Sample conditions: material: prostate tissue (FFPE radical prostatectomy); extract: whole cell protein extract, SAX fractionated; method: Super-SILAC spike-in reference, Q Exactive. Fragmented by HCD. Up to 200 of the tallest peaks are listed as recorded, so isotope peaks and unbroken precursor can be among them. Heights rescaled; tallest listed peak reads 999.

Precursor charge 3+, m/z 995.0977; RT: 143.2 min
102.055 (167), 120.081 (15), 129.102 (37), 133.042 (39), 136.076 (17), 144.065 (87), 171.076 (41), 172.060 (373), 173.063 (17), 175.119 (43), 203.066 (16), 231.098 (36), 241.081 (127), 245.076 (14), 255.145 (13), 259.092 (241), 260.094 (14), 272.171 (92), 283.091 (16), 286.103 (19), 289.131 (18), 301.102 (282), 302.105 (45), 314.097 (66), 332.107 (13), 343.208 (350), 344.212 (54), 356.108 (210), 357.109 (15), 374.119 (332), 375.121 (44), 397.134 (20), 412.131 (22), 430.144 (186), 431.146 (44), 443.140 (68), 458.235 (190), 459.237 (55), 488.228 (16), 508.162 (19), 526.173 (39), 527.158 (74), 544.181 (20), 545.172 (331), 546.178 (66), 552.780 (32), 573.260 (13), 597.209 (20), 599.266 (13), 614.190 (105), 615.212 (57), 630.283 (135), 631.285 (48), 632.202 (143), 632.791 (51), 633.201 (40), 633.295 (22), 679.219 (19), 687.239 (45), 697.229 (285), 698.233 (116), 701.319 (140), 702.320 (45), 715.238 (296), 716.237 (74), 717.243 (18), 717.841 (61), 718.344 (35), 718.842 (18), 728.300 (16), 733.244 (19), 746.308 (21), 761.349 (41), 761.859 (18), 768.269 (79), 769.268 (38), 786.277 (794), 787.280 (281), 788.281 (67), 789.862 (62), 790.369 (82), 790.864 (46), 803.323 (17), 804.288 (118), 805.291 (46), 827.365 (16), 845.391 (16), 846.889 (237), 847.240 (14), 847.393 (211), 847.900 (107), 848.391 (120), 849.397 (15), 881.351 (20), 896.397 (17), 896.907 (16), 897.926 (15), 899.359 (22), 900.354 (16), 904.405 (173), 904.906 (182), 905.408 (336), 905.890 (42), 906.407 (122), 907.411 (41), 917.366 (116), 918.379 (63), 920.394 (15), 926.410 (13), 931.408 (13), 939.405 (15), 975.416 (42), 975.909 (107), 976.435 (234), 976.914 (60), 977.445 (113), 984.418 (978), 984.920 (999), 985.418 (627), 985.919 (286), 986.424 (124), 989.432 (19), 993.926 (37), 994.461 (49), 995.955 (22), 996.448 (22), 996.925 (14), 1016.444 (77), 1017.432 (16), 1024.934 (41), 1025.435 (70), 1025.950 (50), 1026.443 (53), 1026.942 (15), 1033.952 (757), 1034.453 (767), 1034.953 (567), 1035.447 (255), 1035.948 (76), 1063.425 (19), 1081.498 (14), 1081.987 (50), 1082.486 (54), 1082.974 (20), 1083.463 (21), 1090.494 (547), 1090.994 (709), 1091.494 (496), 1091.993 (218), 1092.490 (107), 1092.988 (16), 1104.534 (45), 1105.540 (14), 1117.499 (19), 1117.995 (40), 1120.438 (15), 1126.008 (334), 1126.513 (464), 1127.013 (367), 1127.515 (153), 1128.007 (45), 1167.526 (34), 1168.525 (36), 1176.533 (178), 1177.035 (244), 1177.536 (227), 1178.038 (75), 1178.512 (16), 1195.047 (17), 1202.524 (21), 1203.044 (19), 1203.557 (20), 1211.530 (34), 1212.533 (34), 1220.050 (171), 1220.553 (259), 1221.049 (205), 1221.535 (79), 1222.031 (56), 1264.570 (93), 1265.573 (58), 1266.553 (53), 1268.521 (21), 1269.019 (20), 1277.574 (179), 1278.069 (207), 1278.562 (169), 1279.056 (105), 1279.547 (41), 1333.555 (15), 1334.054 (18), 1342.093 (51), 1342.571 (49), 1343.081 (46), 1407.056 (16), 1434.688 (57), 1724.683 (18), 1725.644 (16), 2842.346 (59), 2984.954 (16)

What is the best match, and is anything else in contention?
(+42.01)-EEEDSTALVC(+57.02)DNGSGLC(+57.02)KAGFAGDDAPR, probability 0.99

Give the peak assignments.
102.055 -> imm. E, 120.081 -> imm. F, 133.042 -> imm. C(cam), 144.065 -> a1, 172.060 -> b1, 173.063 -> b1 13C, 175.119 -> y1, 203.066 -> internal DS, 231.098 -> internal EE-CO, 241.081 -> internal EE-H2O, 245.076 -> internal ED, 255.145 -> y2-NH3, 259.092 -> internal EE, 260.094 -> internal EE 13C, 272.171 -> y2, 283.091 -> b2-H2O, 289.131 -> internal C(+57.02)K, 301.102 -> b2, 302.105 -> b2 13C, 314.097 -> internal EDS-H2O, 332.107 -> internal EDS, 343.208 -> y3, 344.212 -> y3 13C, 356.108 -> internal EED-H2O, 357.109 -> internal EED-H2O 13C, 374.119 -> internal EED, 375.121 -> internal EED 13C, 412.131 -> b3-H2O, 430.144 -> b3, 431.146 -> b3 13C, 458.235 -> y4, 459.237 -> internal GLC(+57.02)K, 527.158 -> b4-H2O, 545.172 -> b4, 546.178 -> b4 13C, 573.260 -> y5, 614.190 -> b5-H2O, 630.283 -> y6, 631.285 -> y6 13C, 632.202 -> b5, 632.791 -> y12(2+), 633.201 -> b5 13C, 633.295 -> y12(2+) 13C, 701.319 -> y7, 702.320 -> y7 13C, 715.238 -> b6-H2O, 716.237 -> b6-H2O 13C, 717.243 -> b6-H2O 13C2, 717.841 -> y14(2+), 718.344 -> y14(2+) 13C, 718.842 -> y14(2+) 13C2, 733.244 -> b6, 786.277 -> b7-H2O, 787.280 -> b7-H2O 13C, 788.281 -> b7-H2O 13C2, 789.862 -> y16(2+), 790.369 -> y16(2+) 13C, 790.864 -> y16(2+) 13C2, 804.288 -> b7, 805.291 -> b7 13C, 846.889 -> y17(2+), 847.393 -> y17(2+) 13C, 847.900 -> y17(2+) 13C2, 899.359 -> b8-H2O, 900.354 -> b8-H2O 13C, 904.405 -> y18(2+), 904.906 -> y18(2+) 13C, 905.408 -> y9, 906.407 -> y9 13C, 907.411 -> y9 13C2, 917.366 -> b8, 975.416 -> y19-H2O(2+), 975.909 -> y19-NH3(2+), 984.418 -> y19(2+), 984.920 -> y19(2+) 13C, 985.418 -> y19(2+) 13C2, 985.919 -> y19(2+) 13C3, 1016.444 -> b9, 1025.435 -> y20-NH3(2+), 1033.952 -> y20(2+), 1034.453 -> y20(2+) 13C, 1034.953 -> y20(2+) 13C2, 1035.447 -> y20(2+) 13C3, 1081.498 -> y21-H2O(2+), 1081.987 -> y21-NH3(2+), 1082.486 -> y21-NH3(2+) 13C, 1090.494 -> y21(2+), 1090.994 -> y21(2+) 13C, 1091.494 -> y21(2+) 13C2, 1091.993 -> y21(2+) 13C3, 1104.534 -> y11, 1105.540 -> y11 13C, 1117.499 -> y22-NH3(2+), 1117.995 -> y22-NH3(2+) 13C, 1126.008 -> y22(2+), 1126.513 -> y22(2+) 13C, 1127.013 -> y22(2+) 13C2, 1127.515 -> y22(2+) 13C3, 1167.526 -> y23-H2O(2+), 1176.533 -> y23(2+), 1177.035 -> y23(2+) 13C, 1177.536 -> y23(2+) 13C2, 1178.038 -> y23(2+) 13C3, 1211.530 -> y24-NH3(2+), 1220.050 -> y24(2+), 1220.553 -> y24(2+) 13C, 1221.049 -> y24(2+) 13C2, 1264.570 -> y12, 1265.573 -> y12 13C, 1277.574 -> y25(2+), 1278.069 -> y25(2+) 13C, 1278.562 -> y25(2+) 13C2, 1279.056 -> y25(2+) 13C3, 1342.093 -> y26(2+), 1434.688 -> y14

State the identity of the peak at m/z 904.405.
m/z 904.405, ion y18(2+), the last 18 residues (DNGSGLCKAGFAGDDAPR), charge 2+.

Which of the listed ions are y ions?
y1, y2, y3, y4, y5, y6, y7, y9, y11, y12, y14, y16, y17, y18, y19, y20, y21, y22, y23, y24, y25 and y26.